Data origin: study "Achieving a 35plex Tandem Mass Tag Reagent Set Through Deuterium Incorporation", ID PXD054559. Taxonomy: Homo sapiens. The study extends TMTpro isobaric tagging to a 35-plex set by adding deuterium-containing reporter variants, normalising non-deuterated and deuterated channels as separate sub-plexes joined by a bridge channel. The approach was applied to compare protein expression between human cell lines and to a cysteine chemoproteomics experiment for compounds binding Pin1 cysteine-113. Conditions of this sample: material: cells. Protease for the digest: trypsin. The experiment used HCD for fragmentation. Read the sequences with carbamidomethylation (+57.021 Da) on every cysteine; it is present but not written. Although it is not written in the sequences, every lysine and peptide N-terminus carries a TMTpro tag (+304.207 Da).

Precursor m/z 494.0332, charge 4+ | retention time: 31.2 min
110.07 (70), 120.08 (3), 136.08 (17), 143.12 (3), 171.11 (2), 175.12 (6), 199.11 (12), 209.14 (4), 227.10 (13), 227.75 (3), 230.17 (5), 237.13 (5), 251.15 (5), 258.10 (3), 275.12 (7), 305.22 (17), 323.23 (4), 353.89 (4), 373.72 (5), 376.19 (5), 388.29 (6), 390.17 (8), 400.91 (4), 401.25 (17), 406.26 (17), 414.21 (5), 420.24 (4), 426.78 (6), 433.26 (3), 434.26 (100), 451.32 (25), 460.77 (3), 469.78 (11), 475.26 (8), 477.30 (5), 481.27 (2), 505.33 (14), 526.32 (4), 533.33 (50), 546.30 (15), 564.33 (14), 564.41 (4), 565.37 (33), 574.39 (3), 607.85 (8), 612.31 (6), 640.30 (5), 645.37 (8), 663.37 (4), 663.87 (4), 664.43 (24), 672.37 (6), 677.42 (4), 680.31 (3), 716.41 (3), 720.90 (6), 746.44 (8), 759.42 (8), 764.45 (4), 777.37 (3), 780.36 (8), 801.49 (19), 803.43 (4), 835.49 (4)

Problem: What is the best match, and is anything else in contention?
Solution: EVPEYLHHVNK 0.99

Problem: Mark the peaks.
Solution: 110.07: immonium H, 136.08: immonium Y, 199.11: int(PE-CO), 209.14: int(HV-CO), 227.10: int(PE), 237.13: int(HV), 251.15: int(LH), 275.12: int(HH), 305.22: whole tag, 390.17: int(PEY), 401.25: y4^2, 406.26: a1, 414.21: int(YLH), 434.26: b1, 451.32: y1, 469.78: y5^2, 505.33: a2, 526.32: y6^2, 533.33: b2, 565.37: y2, 607.85: y7^2, 663.37: y8-H2O^2, 663.87: y8-NH3^2, 664.43: y3, 672.37: y8^2, 720.90: y9^2, 759.42: b4, 777.37: int(PEYLHH), 801.49: y4

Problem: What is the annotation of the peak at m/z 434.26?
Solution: m/z: 434.26 | Ion: b1 | Description: the first residue (E), charge 1+

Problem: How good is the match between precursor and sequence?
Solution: Calculated m/z: 494.0330; error: +0.5 ppm.

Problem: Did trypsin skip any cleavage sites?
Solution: Missed cleavages: none.

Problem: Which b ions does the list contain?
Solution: b1, b2 and b4.